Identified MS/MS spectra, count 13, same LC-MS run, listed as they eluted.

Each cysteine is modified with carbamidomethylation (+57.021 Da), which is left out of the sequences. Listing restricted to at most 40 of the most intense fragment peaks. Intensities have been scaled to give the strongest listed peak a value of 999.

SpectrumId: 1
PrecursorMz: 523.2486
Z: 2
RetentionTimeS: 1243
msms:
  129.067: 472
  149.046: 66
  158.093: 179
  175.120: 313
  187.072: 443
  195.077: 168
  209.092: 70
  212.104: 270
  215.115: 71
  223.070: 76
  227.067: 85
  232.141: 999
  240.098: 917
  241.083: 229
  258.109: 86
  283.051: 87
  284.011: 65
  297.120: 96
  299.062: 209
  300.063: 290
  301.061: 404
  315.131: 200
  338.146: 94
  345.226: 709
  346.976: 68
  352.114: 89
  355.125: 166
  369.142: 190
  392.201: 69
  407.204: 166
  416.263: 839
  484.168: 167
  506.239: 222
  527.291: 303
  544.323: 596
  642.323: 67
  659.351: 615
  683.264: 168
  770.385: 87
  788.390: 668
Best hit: EQEDQALGR, 0.99
Modified residues: none; Theoretical neutral mass: 1044.4836 Da; Order not fixed by the main ion series: E1-Q2
Explained peaks: y1-NH3 (158.093), y1 (175.120), y2-NH3 (215.115), y2 (232.141), b2-H2O (240.098), b2-NH3 (241.083), b2 (258.109), internal-DQA (315.131), y3 (345.226), b3-H2O (369.142), y4 (416.263), b4-H2O (484.168), y5-NH3 (527.291), y5 (544.323), y6-NH3 (642.323), y6 (659.351), b6-H2O (683.264), y7-H2O (770.385), y7 (788.390)

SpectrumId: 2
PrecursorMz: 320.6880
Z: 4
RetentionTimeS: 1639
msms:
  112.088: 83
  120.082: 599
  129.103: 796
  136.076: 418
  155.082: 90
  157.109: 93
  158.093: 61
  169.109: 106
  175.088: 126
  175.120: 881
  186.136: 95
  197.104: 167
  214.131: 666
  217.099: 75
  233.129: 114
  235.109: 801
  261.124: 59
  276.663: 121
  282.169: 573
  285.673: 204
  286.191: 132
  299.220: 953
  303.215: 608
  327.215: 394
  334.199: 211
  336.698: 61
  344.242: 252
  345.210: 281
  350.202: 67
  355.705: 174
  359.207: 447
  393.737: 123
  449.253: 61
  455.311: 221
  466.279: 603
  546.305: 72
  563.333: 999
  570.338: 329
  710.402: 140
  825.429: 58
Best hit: RGLKDFPYKR, 0.99
Modified residues: none; Theoretical neutral mass: 1278.7197 Da; Order not fixed by the main ion series: R1-G2
Explained peaks: imm(R-NH3) (112.088), imm(F) (120.082), imm(Y) (136.076), y1-H2O (157.109), y1-NH3 (158.093), y1 (175.120), a2 (186.136), b2-NH3 (197.104), b2 (214.131), internal-PY-CO (233.129), internal-PY (261.124), y4++ (282.169), b5++ (285.673), y2-NH3 (286.191), a3 (299.220), y2 (303.215), b3 (327.215), b6-H2O++ (350.202), y5++ (355.705), b6++ (359.207), y3-NH3 (449.253), b4 (455.311), y3 (466.279), y4-NH3 (546.305), y4 (563.333), b5 (570.338), y5 (710.402), y6 (825.429)

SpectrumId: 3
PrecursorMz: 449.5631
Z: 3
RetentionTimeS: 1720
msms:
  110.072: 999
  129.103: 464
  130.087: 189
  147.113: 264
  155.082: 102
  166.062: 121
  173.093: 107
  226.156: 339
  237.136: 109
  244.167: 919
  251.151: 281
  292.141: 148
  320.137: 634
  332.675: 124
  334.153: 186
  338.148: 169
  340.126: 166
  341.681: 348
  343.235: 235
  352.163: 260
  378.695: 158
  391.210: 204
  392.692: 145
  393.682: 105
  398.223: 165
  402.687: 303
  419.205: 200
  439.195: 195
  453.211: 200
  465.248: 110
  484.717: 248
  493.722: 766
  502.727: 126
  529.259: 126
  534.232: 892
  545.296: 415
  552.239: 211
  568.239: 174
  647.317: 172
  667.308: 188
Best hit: EAHVDIHSDVPK, 0.99
Modified residues: none; Theoretical neutral mass: 1345.6626 Da; Order not fixed by the main ion series: E1-H3, V4-D5, S8-D9
Explained peaks: imm(H) (110.072), y1-H2O (129.103), y1-NH3 (130.087), y1 (147.113), a2 (173.093), y2-H2O (226.156), internal-HV (237.136), y2 (244.167), internal-IH (251.151), b3-H2O (320.137), y6-H2O++ (332.675), b3 (338.148), internal-HSD (340.126), y6++ (341.681), y3 (343.235), internal-HVD (352.163), b7-H2O++ (392.692), y7++ (398.223), b4-H2O (419.205), internal-HSDV (439.195), internal-DIHS (453.211), internal-HVDI (465.248), b9-H2O++ (493.722), b9++ (502.727), b5-H2O (534.232), y5 (545.296), b5 (552.239), b6-H2O (647.317)

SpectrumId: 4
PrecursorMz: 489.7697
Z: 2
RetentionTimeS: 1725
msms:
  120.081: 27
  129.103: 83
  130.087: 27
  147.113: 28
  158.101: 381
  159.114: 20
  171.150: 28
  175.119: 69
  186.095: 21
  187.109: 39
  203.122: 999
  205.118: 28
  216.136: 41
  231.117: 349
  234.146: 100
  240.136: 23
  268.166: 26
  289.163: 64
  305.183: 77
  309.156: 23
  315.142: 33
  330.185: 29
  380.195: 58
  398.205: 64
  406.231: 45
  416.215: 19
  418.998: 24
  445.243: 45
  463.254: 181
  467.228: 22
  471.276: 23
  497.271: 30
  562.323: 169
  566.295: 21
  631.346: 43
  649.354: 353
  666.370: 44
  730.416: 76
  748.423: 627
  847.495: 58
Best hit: MVVSVGTASK, 0.99
Modified residues: none; Theoretical neutral mass: 977.5216 Da; Order not fixed by the main ion series: none
Explained peaks: y1-H2O (129.103), y1-NH3 (130.087), y1 (147.113), internal-VS-CO (159.114), internal-VS (187.109), a2 (203.122), y2-H2O (216.136), b2 (231.117), y2 (234.146), y3 (305.183), b3 (330.185), y4 (406.231), y5-H2O (445.243), y5 (463.254), y6 (562.323), y7-H2O (631.346), y7 (649.354), y8-H2O (730.416), y8 (748.423), y9 (847.495)

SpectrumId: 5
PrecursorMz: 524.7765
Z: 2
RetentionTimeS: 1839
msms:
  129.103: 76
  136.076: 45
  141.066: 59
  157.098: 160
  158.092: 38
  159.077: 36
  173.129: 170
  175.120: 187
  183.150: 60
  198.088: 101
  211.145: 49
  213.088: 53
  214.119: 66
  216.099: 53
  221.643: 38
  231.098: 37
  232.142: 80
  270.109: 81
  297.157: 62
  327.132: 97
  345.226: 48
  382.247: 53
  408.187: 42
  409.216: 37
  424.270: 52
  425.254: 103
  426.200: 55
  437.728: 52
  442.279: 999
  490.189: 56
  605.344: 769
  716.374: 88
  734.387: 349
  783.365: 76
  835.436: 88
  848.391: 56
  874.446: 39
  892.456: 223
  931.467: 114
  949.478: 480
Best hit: VGGTEYPLGR, 0.99
Modified residues: none; Theoretical neutral mass: 1047.5349 Da; Order not fixed by the main ion series: none
Explained peaks: a2 (129.103), imm(Y) (136.076), internal-GT-H2O (141.066), b2 (157.098), y1-NH3 (158.092), internal-GT (159.077), y1 (175.120), internal-PL-CO (183.150), internal-GGT-H2O (198.088), internal-PL (211.145), internal-TE-H2O (213.088), b3 (214.119), internal-GGT (216.099), internal-TE (231.098), y2 (232.142), b4-H2O (297.157), y3 (345.226), y7-H2O++ (409.216), y4-H2O (424.270), y4-NH3 (425.254), b5-H2O (426.200), y8-H2O++ (437.728), y4 (442.279), y5 (605.344), y6-H2O (716.374), y6 (734.387), y7 (835.436), y8 (892.456), y9-H2O (931.467), y9 (949.478)

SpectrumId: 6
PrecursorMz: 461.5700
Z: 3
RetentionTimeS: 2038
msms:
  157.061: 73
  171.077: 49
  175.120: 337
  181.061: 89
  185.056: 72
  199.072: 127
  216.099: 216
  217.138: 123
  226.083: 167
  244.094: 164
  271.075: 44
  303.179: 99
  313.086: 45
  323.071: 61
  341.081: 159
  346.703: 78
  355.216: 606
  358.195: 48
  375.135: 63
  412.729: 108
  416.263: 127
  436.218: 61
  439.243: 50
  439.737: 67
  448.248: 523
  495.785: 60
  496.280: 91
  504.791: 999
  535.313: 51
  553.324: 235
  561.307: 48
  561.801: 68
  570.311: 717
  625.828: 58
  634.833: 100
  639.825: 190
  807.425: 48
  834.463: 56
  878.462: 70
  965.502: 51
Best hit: NEMLADRHLQR, 0.99
Modified residues: none; Theoretical neutral mass: 1381.6885 Da; Order not fixed by the main ion series: none
Explained peaks: y1 (175.120), a2 (216.099), b2-H2O (226.083), b2 (244.094), y2 (303.179), y5-NH3++ (346.703), y5++ (355.216), b3 (375.135), y6++ (412.729), y3 (416.263), y7-H2O++ (439.243), y7-NH3++ (439.737), y7++ (448.248), y8-H2O++ (495.785), y8-NH3++ (496.280), y8++ (504.791), y4-H2O (535.313), y4 (553.324), y9-H2O++ (561.307), y9-NH3++ (561.801), y9++ (570.311), y10-H2O++ (625.828), y10++ (634.833), y6-NH3 (807.425), y7-NH3 (878.462)

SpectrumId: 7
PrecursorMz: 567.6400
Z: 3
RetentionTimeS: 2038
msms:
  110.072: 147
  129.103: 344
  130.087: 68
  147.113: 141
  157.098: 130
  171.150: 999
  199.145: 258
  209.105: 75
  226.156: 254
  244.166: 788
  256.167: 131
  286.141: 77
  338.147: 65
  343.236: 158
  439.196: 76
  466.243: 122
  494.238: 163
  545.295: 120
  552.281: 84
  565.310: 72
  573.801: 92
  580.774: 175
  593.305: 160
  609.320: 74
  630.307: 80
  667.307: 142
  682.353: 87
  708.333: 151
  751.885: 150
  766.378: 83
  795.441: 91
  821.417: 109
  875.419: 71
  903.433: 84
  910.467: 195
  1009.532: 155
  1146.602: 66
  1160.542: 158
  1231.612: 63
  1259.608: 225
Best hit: VVGVEAHVDIHSDVPK, 0.99
Modified residues: none; Theoretical neutral mass: 1699.8893 Da; Order not fixed by the main ion series: V4-E5, S12-D13
Explained peaks: imm(H) (110.072), y1-H2O (129.103), y1-NH3 (130.087), y1 (147.113), internal-VG (157.098), a2 (171.150), b2 (199.145), internal-AH (209.105), y2-H2O (226.156), y2 (244.166), b3 (256.167), internal-GVE (286.141), internal-EAH (338.147), y3 (343.236), internal-HSDV (439.196), y5 (545.295), y10++ (573.801), y11++ (609.320), y6 (682.353), y14++ (751.885), y7 (795.441), y8 (910.467), y9 (1009.532), y10 (1146.602)

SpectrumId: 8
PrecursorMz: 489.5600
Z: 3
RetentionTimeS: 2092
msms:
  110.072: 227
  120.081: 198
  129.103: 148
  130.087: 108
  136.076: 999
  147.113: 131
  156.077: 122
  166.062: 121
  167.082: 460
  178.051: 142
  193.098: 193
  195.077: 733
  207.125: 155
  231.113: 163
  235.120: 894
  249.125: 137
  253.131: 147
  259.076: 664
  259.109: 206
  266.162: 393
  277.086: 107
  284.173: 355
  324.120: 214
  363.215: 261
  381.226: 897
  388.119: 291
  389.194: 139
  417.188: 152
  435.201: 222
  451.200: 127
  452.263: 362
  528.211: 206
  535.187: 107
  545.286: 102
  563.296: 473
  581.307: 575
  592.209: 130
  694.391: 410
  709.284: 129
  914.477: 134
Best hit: EM(+15.99)EFGYIEAPHK, 0.99
Modified residues: oxidation on M2; Theoretical neutral mass: 1465.6548 Da; Order not fixed by the main ion series: E1-M2, E3-F4, G5-Y6
Explained peaks: imm(H) (110.072), imm(F) (120.081), y1-H2O (129.103), y1-NH3 (130.087), imm(Y) (136.076), y1 (147.113), internal-PH-CO (207.125), internal-PH (235.120), b2-H2O (259.076), y2-H2O (266.162), b2 (277.086), y2 (284.173), y3-H2O (363.215), y3 (381.226), b3-H2O (388.119), internal-EAPH (435.201), y4 (452.263), b4-H2O (535.187), y5-H2O (563.296), y5 (581.307), b5-H2O (592.209), y6 (694.391), b6-CH4SO (709.284), y8 (914.477)

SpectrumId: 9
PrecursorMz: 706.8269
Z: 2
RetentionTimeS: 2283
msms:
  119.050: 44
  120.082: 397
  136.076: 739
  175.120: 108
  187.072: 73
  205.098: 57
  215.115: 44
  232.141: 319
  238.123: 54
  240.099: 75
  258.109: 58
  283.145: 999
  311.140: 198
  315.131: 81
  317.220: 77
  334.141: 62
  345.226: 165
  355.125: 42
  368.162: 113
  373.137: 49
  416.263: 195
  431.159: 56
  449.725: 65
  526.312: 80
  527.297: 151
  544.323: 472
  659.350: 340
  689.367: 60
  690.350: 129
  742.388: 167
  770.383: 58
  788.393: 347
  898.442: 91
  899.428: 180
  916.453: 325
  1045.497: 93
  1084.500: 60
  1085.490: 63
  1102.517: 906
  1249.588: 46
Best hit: YFGEQEDQALGR, 0.99
Modified residues: none; Theoretical neutral mass: 1411.6368 Da; Order not fixed by the main ion series: none
Explained peaks: imm(F) (120.082), imm(Y) (136.076), y1 (175.120), internal-GE (187.072), internal-FG (205.098), y2-NH3 (215.115), y2 (232.141), internal-EQ-H2O (240.099), internal-EQ (258.109), a2 (283.145), b2 (311.140), internal-GEQ (315.131), internal-FGE (334.141), y3 (345.226), internal-QED-H2O (355.125), b3 (368.162), internal-QED (373.137), y4 (416.263), y8-H2O++ (449.725), y5-NH3 (527.297), y5 (544.323), y6 (659.350), y7-H2O (770.383), y7 (788.393), y8-H2O (898.442), y8-NH3 (899.428), y8 (916.453), y9 (1045.497), y10-H2O (1084.500), y10-NH3 (1085.490), y10 (1102.517), y11 (1249.588)

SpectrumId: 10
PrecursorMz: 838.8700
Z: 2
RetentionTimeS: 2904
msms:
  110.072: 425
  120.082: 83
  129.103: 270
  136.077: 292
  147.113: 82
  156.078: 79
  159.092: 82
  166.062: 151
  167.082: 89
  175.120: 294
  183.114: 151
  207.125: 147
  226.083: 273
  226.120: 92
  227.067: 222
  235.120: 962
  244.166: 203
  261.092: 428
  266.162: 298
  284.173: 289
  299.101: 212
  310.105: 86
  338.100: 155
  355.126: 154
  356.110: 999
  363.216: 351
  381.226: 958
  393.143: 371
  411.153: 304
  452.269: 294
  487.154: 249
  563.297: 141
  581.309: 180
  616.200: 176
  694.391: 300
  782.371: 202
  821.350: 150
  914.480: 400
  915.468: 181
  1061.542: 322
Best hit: (-17.03)-QDEMEFGYIEAPHK, 0.99
Modified residues: cyclisation to pyroglutamate on the N-terminus; Theoretical neutral mass: 1675.7188 Da; Order not fixed by the main ion series: Q1-D2, G7-Y8
Explained peaks: imm(H) (110.072), imm(F) (120.082), y1-H2O (129.103), imm(Y) (136.077), y1 (147.113), internal-PH-CO (207.125), b2 (227.067), internal-PH (235.120), internal-EM (261.092), y2-H2O (266.162), y2 (284.173), b3-H2O (338.100), b3 (356.110), y3-H2O (363.216), y3 (381.226), y4 (452.269), b4 (487.154), y5-H2O (563.297), y5 (581.309), b5 (616.200), y6 (694.391), y8 (914.480), y9 (1061.542)

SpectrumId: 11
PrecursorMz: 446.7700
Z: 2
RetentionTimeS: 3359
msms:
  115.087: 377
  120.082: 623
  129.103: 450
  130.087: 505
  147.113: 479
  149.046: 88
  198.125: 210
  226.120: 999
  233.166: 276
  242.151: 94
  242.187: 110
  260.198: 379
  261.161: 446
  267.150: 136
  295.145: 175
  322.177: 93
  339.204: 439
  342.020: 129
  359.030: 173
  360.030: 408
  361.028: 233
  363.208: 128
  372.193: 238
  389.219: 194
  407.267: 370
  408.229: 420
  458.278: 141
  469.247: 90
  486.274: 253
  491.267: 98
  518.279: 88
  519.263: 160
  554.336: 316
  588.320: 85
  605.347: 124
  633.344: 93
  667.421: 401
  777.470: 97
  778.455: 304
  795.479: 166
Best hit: PQLFFLK, 0.99
Modified residues: none; Theoretical neutral mass: 891.5218 Da; Order not fixed by the main ion series: none
Explained peaks: imm(F) (120.082), y1-H2O (129.103), y1-NH3 (130.087), y1 (147.113), a2 (198.125), b2 (226.120), internal-LF-CO (233.166), internal-QL (242.151), y2-H2O (242.187), y2 (260.198), internal-LF (261.161), internal-FF-CO (267.150), internal-FF (295.145), b3-NH3 (322.177), b3 (339.204), internal-QLF (389.219), y3 (407.267), internal-LFF (408.229), a4 (458.278), b4-NH3 (469.247), b4 (486.274), y4 (554.336), a5 (605.347), b5 (633.344), y5 (667.421), y6-NH3 (778.455), y6 (795.479)

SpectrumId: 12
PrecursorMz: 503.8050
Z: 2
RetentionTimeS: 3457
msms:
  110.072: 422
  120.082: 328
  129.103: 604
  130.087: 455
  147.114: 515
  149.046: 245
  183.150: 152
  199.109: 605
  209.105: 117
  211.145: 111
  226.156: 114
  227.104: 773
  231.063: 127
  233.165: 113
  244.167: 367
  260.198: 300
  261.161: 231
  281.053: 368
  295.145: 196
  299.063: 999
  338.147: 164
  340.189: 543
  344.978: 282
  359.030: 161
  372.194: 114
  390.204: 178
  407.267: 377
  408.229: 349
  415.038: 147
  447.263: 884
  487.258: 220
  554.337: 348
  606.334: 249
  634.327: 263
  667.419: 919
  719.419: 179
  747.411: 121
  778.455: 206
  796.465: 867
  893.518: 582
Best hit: IPQ(+0.98)LFFLK, 0.99
Modified residues: deamidation on Q3; Theoretical neutral mass: 1005.5899 Da; Order not fixed by the main ion series: none
Explained peaks: imm(F) (120.082), y1-H2O (129.103), y1-NH3 (130.087), y1 (147.114), a2 (183.150), internal-PQ(+0.98)-CO (199.109), b2 (211.145), internal-PQ(+0.98) (227.104), internal-LF-CO (233.165), y2 (260.198), internal-LF (261.161), internal-FF (295.145), b3 (340.189), internal-Q(+0.98)LF (390.204), y3 (407.267), internal-LFF (408.229), y7++ (447.263), internal-PQ(+0.98)LF (487.258), y4 (554.337), internal-PQ(+0.98)LFF (634.327), y5 (667.419), a6 (719.419), b6 (747.411), y6 (796.465), y7 (893.518)

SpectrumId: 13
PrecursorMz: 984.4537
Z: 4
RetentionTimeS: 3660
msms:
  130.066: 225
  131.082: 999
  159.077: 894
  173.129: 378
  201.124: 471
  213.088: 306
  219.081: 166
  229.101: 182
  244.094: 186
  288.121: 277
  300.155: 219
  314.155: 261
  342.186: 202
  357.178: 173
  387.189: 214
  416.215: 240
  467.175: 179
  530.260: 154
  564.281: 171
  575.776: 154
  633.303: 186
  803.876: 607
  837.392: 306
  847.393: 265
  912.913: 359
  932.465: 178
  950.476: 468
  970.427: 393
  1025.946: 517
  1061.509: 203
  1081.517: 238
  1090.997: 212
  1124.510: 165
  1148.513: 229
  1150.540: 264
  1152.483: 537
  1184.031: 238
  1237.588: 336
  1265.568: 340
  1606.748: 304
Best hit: SAEPDLTHSWLMSLADLQDMSPMLLSCNGPDKLFD, 0.90
Modified residues: only the fixed ones; Theoretical neutral mass: 3933.7933 Da; Order not fixed by the main ion series: S1-A2, P4-W10, M12-L14, L17-Q18, P22-L24, S26-D35
Explained peaks: a2 (131.082), b2 (159.077), internal-SL-CO (173.129), internal-SL (201.124), internal-PD (213.088), internal-PM (229.101), b3 (288.121), internal-LAD (300.155), y7-H2O++ (387.189), y14++ (803.876), y15++ (847.393), y16++ (912.913), y17++ (970.427), y18-NH3++ (1025.946), y19++ (1090.997), b10 (1124.510), y20++ (1148.513), y10 (1152.483), y21++ (1184.031), b11 (1237.588), y11 (1265.568), y14 (1606.748)

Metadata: organism=Homo sapiens. Fragmentation type: HCD.